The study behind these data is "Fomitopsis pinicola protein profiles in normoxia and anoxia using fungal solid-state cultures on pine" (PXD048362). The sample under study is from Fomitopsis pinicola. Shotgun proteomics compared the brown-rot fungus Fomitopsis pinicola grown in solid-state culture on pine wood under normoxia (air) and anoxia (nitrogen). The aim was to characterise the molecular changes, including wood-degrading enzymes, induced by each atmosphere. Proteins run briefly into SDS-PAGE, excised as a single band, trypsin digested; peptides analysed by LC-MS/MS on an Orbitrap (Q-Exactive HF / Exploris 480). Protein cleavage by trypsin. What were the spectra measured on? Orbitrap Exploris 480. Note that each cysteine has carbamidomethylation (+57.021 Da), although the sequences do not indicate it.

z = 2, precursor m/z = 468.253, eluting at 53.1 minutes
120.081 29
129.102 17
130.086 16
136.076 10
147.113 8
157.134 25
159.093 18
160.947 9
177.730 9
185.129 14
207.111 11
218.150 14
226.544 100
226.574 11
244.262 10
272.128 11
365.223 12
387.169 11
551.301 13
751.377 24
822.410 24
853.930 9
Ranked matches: {"IAAEWFAK": 0.99}
Modifications: none; Molecular formula: C46H66N10O11; Monoisotopic mass: 934.4913 Da; Intensity explained: 55%; Bond coverage: 6 of 7; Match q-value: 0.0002; Protein match: FAD/NAD-binding domain-containing protein (FOMPIDRAFT_161661, S8FBB3); Location: 52-59; Neutral mass: 934.491 Da; Order taken from the database: A3-E4
Interpreted peaks:
- 120.081: imm. F
- 129.102: y1-H2O
- 130.086: y1-NH3
- 147.113: y1
- 157.134: a2
- 159.093: imm. W
- 185.129: b2
- 218.150: y2
- 365.223: y3
- 387.169: internal-AEW
- 551.301: y4
- 751.377: y6
- 822.410: y7